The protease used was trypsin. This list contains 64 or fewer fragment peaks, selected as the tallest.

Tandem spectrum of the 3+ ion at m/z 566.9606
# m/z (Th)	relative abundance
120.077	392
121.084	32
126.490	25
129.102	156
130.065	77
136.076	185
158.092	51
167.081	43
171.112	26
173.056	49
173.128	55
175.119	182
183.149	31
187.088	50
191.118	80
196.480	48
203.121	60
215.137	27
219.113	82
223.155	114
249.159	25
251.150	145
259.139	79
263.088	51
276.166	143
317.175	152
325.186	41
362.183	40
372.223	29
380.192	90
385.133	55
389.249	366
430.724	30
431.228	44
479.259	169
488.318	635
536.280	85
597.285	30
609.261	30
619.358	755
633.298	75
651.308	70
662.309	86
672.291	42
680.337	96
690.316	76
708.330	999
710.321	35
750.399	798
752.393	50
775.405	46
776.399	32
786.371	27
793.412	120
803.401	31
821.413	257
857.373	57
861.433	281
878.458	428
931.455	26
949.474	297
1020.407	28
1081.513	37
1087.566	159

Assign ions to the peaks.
[(158.092, "y1-NH3"), (171.112, "int. GL"), (173.056, "int. GD"), (175.119, "y1"), (215.137, "int. IT"), (223.155, "a2"), (251.150, "b2"), (259.139, "y2-NH3"), (263.088, "int. MM"), (276.166, "y2"), (362.183, "b3-H2O"), (372.223, "y3-NH3"), (380.192, "b3"), (389.249, "y3"), (430.724, "y7-H2O++"), (479.259, "b4"), (488.318, "y4"), (536.280, "b5"), (619.358, "y5"), (633.298, "b6-H2O"), (651.308, "b6"), (680.337, "a7"), (690.316, "b7-H2O"), (708.330, "b7"), (750.399, "y6"), (803.401, "b8-H2O"), (821.413, "b8"), (861.433, "y7-NH3"), (878.458, "y7"), (931.455, "b9-H2O"), (949.474, "b9")]

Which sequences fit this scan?
HIEVGDGLQMMVITR, confident, 99%